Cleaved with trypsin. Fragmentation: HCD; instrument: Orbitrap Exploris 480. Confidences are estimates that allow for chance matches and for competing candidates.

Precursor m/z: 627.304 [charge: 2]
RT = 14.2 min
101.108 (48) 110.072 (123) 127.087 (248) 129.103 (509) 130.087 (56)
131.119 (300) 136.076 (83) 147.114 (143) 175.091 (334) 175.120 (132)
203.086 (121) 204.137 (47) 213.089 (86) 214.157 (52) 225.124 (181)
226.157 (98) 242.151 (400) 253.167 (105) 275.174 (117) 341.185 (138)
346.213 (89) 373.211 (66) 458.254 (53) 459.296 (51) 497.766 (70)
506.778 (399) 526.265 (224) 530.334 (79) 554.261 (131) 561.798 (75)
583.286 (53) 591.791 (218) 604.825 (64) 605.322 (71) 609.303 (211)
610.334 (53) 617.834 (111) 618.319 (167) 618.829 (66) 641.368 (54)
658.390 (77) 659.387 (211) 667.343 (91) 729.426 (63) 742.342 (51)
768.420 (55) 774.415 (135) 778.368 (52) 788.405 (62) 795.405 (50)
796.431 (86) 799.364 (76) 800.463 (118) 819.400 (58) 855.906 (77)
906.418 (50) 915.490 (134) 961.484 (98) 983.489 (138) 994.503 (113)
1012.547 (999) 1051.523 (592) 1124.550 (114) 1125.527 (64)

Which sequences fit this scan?
1. AMGGYDLRDAGK, firm

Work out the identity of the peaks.
immonium K (101.108), y1-H2O (129.103), y1-NH3 (130.087), immonium Y (136.076), y1 (147.114), a2 (175.091), b2 (203.086), y2 (204.137), y3 (275.174), y10²⁺ (526.265), y11²⁺ (591.791), y6 (659.387), y7 (774.415), y9 (994.503), y10 (1051.523)
Probable co-eluting peptide: IQPDAAQAIAQK (2+), giving b2 (242.151), y3 (346.213), y4 (459.296), y5 (530.334), y6 (658.390), y7 (729.426), b8 (795.405), y8 (800.463), y9 (915.490), y10 (1012.547)